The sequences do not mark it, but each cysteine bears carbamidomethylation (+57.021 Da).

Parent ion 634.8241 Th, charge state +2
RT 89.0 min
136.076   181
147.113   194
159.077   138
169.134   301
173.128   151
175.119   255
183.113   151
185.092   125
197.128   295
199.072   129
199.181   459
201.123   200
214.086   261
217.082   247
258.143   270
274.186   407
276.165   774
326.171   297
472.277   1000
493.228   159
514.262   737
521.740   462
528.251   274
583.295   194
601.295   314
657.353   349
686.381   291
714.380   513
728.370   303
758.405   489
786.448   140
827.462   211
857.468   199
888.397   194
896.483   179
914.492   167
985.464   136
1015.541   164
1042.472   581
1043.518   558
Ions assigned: {"175.119": "y1", "276.165": "y2", "528.251": "y4", "728.370": "y6", "888.397": "y7", "493.228": "y8²⁺", "1042.472": "y9", "521.740": "y9²⁺", "199.181": "a2"}
Candidate peptides:
* IIGPCSIHDTR: firm, 99%
Precursor mass error: -0.5 ppm; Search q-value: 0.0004; Source protein: Phospho-2-dehydro-3-deoxyheptonate aldolase (aroG, Q1LPQ1); Position in protein: 57-67; Observed mass: 1267.634 Da; Peptide ends: one end was not made by the enzyme

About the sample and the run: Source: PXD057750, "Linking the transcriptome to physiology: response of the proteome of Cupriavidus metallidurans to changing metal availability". The biological material was derived from Cupriavidus metallidurans CH34. Conditions of this sample: medium: Tris-buffered mineral salt medium with sodium gluconate. Enzyme: trypsin. The instrument was Orbitrap Exploris 480, and the fragmentation method was HCD.